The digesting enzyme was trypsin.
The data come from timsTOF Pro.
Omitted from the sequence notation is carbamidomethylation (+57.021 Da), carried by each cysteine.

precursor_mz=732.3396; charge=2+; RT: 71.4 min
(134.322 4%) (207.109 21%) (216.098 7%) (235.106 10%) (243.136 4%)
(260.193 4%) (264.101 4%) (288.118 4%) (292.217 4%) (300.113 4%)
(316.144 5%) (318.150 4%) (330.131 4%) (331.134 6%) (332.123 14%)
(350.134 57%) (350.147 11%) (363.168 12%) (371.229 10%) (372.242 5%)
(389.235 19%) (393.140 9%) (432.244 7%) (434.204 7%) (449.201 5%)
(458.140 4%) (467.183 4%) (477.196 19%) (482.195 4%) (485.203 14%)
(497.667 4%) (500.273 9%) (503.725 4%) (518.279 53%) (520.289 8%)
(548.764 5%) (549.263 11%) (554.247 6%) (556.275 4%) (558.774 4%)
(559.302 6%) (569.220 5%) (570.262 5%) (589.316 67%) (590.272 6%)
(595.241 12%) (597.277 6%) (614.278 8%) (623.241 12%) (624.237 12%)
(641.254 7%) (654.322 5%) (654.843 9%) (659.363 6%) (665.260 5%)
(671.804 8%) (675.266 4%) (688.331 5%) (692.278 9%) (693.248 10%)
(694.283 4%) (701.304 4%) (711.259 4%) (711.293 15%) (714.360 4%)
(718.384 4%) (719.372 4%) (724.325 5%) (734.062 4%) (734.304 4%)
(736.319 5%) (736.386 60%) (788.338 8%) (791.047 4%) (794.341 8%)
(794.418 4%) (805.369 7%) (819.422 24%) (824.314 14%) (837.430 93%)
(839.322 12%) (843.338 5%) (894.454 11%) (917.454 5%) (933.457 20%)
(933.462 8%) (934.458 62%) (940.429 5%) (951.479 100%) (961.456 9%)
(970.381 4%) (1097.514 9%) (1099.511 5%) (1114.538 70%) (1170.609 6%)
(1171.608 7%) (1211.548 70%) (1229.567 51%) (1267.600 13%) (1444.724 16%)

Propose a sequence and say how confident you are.
SFDYNTFAEELK
Confidence in the match: confident, 99%

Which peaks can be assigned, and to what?
m/z 207.109: a(2)
m/z 216.098: NT internal
m/z 235.106: b(2)
m/z 260.193: y(2)
m/z 332.123: b(3)-H2O
m/z 350.134: b(3)
m/z 371.229: y(3)-H2O
m/z 389.235: y(3)
m/z 393.140: DYN internal
m/z 434.204: NTFA internal
m/z 449.201: TFAE internal
m/z 477.196: FAEE internal
m/z 500.273: y(4)-H2O
m/z 518.279: y(4)
m/z 548.764: y(9)-H2O++
m/z 549.263: y(9)-NH3++
m/z 589.316: y(5)
m/z 711.259: b(6)-NH3
m/z 718.384: y(6)-H2O
m/z 736.386: y(6)
m/z 819.422: y(7)-H2O
m/z 837.430: y(7)
m/z 933.462: y(8)-H2O
m/z 934.458: y(8)-NH3
m/z 951.479: y(8)
m/z 1097.514: y(9)-NH3
m/z 1114.538: y(9)
m/z 1211.548: y(10)-H2O
m/z 1229.567: y(10)

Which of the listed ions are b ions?
b2 and b3.